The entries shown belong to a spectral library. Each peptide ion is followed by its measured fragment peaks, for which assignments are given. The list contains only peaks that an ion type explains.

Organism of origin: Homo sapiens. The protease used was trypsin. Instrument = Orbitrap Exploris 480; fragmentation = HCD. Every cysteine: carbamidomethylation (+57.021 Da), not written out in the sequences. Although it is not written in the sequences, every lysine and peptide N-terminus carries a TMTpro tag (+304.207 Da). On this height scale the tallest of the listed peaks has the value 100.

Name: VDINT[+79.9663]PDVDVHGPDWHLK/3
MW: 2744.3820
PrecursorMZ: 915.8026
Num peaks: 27
110.071 61 imm. H
159.092 19 imm. W
270.109 8 int. GPD
305.215 27 intact tag
351.235 7 y3++
376.288 11 a1
404.283 30 b1
427.184 13 int. PDVD
451.320 100 y1
519.310 49 b2
564.404 57 y2
578.827 16 y7++
579.327 18 y7++ M+1
604.394 16 a3
632.395 22 b3
647.362 25 y8++
696.889 11 y9++
697.389 13 y9++ M+1
701.463 36 y3
746.439 38 b4
829.474 66 b5-H3PO4
887.543 31 y4
909.980 7 y13++
1041.557 7 b7-H3PO4
1099.628 16 y6
1156.647 27 y7
1157.650 31 y7 M+1
Estimated probability: 99%

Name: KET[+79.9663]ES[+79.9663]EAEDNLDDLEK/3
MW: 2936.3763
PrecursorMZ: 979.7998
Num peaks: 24
305.214 41 intact tag
369.263 11 b1++
433.784 14 b2++
451.320 100 y1
475.301 26 b3-H3PO4++
539.824 24 b4-H3PO4++
562.352 13 y2-H2O
580.362 51 y2
623.320 6 b5-H3PO4++
687.844 10 b6-H3PO4++
693.448 47 y3
737.518 11 b1
787.883 8 b8-H3PO4++
808.473 38 y4
845.401 12 b9-H3PO4++
866.559 9 b2
902.424 12 b10-H3PO4++
923.499 41 y5
947.135 16 parent-H3PO4+++
949.597 12 b3-H3PO4
958.964 7 b11-H3PO4++
1036.589 11 y6
1150.632 27 y7
1265.656 14 y8
Estimated probability: 99%

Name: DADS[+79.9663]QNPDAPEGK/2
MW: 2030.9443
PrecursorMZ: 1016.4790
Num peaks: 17
305.215 15 intact tag
420.241 44 b1
451.320 33 y1
463.284 5 a2
491.278 10 b2
508.341 47 y2
606.307 38 b3
675.326 19 b4-H3PO4
716.428 6 y4-H2O
734.437 100 y4
803.388 16 b5-H3PO4
805.474 48 y5
917.426 40 b6-H3PO4
967.496 4 parent-H3PO4++
1129.509 25 b8-H3PO4
1130.514 31 b8-H3PO4 M+1
1200.550 12 b9-H3PO4
Estimated probability: 99%